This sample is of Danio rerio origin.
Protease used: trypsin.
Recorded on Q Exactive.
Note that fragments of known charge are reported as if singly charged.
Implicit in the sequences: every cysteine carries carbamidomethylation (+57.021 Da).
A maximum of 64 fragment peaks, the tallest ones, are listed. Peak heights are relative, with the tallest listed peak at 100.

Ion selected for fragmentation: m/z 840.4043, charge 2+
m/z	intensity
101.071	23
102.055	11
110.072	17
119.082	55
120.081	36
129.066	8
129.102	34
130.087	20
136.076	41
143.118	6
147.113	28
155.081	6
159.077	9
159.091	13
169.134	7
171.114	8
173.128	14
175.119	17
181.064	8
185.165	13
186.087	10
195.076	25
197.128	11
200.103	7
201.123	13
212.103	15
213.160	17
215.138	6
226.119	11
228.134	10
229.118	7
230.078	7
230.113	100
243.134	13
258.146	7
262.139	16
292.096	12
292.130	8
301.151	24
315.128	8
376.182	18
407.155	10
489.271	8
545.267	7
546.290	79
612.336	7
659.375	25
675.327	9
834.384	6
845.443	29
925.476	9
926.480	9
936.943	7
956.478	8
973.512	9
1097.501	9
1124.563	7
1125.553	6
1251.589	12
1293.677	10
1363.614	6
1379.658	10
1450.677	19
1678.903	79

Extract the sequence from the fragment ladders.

Precursor at m/z 840.4043 and 2+, hence neutral mass 1678.794 Da.

y ladder as read from the C-terminus, with water plus a proton (19.018) as the base:
y1 147.113: +128.095 = K
y2 262.139: +115.026 = D
y3 376.182: +114.043 = N
y4 489.271: +113.089 = L/I
y5 546.290: +57.019 = G
y6 659.375: +113.085 = L/I
y7 845.443: +186.068 = W
y8 973.512: +128.069 = Q
y10 1251.589: +278.077 = a gap that could be D + Y, or M + M(+15.99)
y11 1379.658: +128.069 = Q
y12 1450.677: +71.019 = A
From the end of the y ladder to the whole peptide (MH+): 229.12 = a gap that could be K + T, or Q + T

In the b series, reading runs from the N-terminus and begins at a proton (1.007):
b2 230.113: +229.106 = a gap that could be Q + T
b3 301.151: +71.038 = A

Result: [gap 229.106]AQ[gap 278.077]QWLGLNDK, incomplete where a mass is shown. Any L could be I.

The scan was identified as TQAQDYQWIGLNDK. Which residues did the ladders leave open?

229.106: TQ, 229.106 by calculation
278.077: DY, 278.090 by calculation
The whole peptide comes to 1678.795 Da, against 1678.794 measured.

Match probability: 99%
Peak assignments:
- Imm-Q, 101.071
- y(1)-H2O, 129.102
- y(1)-NH3, 130.087
- Imm-Y, 136.076
- int(IG-CO), 143.118
- y(1), 147.113
- Imm-W, 159.091
- int(IG), 171.114
- int(QA), 200.103
- b(2)-H2O, 212.103
- int(LN), 228.134
- int(ND), 230.078
- b(2), 230.113
- y(2), 262.139
- int(YQ), 292.130
- b(3), 301.151
- int(AQD), 315.128
- y(3), 376.182
- int(QDY), 407.155
- y(4), 489.271
- y(5), 546.290
- y(6), 659.375
- y(7), 845.443
- y(8)-NH3, 956.478
- y(8), 973.512
- y(10), 1251.589
- y(11), 1379.658
- y(12), 1450.677